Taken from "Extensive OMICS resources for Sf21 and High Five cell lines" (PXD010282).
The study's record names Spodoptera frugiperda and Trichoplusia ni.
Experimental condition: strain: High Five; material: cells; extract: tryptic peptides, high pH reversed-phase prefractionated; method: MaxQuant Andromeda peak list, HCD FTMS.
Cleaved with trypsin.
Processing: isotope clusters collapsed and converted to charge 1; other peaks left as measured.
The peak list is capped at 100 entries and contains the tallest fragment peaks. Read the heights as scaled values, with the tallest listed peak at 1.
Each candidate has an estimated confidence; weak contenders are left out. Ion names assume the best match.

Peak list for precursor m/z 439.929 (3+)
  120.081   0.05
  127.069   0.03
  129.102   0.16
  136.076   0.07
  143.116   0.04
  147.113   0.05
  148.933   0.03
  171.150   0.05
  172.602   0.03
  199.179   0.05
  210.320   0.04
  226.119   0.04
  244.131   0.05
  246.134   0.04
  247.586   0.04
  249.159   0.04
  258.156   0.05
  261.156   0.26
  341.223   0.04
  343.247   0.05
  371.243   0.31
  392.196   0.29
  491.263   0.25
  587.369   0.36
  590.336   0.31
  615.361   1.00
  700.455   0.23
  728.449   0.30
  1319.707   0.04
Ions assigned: 147.113 y1; 261.156 y2; 392.196 y3; 491.263 y4; 246.134 y4²⁺; 590.336 y5; 258.156 b2; 371.243 b3; 615.361 b5; 728.449 b6; 129.102 y1-H2O; 244.131 y2-NH3; 343.247 a3; 587.369 a5; 700.455 a6; 120.081 imm(F)
Proposed sequence: TRLPFIVVMNK
Chance of being right: 99%
Molecular formula: C61H104N16O14S
Monoisotopic mass: 1316.7639 Da
Bonds covered: 8 of 10
Precursor neutral mass: 1316.765 Da
Order taken from the database: T1-R2, P4-F5